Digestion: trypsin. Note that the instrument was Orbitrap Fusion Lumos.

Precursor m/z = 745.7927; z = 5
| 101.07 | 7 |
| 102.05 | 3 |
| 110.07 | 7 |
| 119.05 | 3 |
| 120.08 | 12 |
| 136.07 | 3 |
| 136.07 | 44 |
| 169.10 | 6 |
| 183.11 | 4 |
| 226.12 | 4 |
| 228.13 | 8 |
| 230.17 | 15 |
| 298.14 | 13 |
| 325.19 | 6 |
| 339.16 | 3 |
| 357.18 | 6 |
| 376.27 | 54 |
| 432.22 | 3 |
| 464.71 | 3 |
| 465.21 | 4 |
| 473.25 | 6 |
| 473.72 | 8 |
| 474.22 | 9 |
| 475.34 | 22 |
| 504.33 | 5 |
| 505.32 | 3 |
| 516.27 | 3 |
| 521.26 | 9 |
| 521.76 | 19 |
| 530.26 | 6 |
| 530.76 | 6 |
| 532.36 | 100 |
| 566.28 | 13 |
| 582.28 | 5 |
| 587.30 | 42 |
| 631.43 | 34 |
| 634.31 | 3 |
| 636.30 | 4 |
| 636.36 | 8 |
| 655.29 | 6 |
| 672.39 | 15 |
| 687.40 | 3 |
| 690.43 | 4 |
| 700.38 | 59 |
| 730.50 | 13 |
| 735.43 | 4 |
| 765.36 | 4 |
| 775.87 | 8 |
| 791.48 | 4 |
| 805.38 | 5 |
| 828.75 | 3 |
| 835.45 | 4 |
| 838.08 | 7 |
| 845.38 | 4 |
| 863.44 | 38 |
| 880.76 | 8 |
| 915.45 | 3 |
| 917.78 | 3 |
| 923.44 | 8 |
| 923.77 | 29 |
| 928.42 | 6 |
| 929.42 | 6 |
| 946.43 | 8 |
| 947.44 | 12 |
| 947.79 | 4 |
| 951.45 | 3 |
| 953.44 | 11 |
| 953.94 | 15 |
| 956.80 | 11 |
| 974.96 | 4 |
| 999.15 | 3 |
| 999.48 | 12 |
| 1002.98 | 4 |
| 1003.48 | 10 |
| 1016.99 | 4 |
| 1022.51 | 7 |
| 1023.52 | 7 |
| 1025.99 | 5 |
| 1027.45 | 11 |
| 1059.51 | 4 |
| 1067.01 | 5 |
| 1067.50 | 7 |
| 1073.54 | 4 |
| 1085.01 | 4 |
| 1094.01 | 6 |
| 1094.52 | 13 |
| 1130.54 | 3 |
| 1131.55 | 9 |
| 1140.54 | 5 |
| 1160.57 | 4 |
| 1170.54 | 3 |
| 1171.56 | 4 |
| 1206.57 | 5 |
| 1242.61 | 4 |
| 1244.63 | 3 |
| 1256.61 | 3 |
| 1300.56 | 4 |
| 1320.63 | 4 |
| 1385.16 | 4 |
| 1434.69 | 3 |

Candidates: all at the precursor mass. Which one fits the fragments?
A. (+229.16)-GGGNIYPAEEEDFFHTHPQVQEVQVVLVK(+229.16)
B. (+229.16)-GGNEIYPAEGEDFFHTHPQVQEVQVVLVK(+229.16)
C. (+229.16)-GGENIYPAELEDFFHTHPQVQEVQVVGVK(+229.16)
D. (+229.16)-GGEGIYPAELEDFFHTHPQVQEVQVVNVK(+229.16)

Best fit: C
Matches (b and y ions) = 2 for A, 6 for B, 15 for C and 3 for D.

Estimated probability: 0.99
Peak annotations: 101.07 -> imm Q, 102.05 -> imm E, 110.07 -> imm H, 120.08 -> imm F, 136.07 -> imm Y, 169.10 -> int. PA, 226.12 -> int. PQ, 228.13 -> int. NI, 230.17 -> whole tag, 298.14 -> int. PAE, 325.19 -> int. PQV, 339.16 -> int. ENI-H2O, 357.18 -> int. ENI, 376.27 -> y1, 473.25 -> b3, 475.34 -> y2, 532.36 -> y3, 582.28 -> int. PQVQE, 587.30 -> b4, 631.43 -> y4, 655.29 -> int. PAELED, 672.39 -> a5, 700.38 -> b5, 730.50 -> y5, 835.45 -> a6, 863.44 -> b6, 923.44 -> b22³⁺, 974.96 -> b15²⁺, 999.15 -> b24³⁺, 1085.01 -> b17-H2O²⁺, 1094.01 -> b17²⁺, 1094.52 -> b17²⁺+i, 1160.57 -> b9, 1206.57 -> b19²⁺